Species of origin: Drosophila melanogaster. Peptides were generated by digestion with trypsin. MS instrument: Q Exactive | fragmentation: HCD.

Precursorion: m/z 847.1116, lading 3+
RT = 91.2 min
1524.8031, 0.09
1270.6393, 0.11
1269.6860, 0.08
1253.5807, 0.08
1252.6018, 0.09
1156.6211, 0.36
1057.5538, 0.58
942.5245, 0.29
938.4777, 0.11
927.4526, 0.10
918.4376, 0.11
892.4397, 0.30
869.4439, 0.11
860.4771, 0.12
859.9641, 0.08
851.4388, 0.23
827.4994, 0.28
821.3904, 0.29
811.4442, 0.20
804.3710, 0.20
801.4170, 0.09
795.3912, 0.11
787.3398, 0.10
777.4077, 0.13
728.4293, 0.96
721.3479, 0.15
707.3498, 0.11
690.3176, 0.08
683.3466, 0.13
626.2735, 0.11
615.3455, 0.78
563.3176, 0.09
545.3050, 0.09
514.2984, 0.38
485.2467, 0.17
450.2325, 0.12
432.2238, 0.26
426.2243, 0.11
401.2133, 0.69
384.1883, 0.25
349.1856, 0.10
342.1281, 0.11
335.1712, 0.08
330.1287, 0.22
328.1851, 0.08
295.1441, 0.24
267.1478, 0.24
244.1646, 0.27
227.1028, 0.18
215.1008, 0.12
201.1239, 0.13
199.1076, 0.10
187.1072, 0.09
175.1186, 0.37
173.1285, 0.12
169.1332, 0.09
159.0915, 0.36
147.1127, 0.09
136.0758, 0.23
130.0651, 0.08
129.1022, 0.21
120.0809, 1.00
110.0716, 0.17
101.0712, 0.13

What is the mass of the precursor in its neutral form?
2538.313 Da, the result of (m/z minus 1.00728) times 3.

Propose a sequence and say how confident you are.
  FFLNGQNPPPGTIVDDVITLPER (99%)

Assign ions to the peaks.
101.0712	Imm-Q
120.0809	Imm-F
175.1186	y1
187.1072	internal-VD-CO
199.1076	internal-PE-CO
215.1008	internal-VD
227.1028	internal-PE
267.1478	a2
295.1441	b2
328.1851	internal-IVD
330.1287	internal-VDD
349.1856	internal-PPPG
384.1883	y3-NH3
401.2133	y3
432.2238	internal-FLNG
450.2325	internal-PPPGT
514.2984	y4
563.3176	internal-PPPGTI
615.3455	y5
690.3176	b6-NH3
707.3498	b6
728.4293	y6
804.3710	b7-NH3
811.4442	y15^2+
821.3904	b7
827.4994	y7
859.9641	y16^2+
918.4376	b8
942.5245	y8
1057.5538	y9
1156.6211	y10
1252.6018	b12-H2O
1253.5807	b12-NH3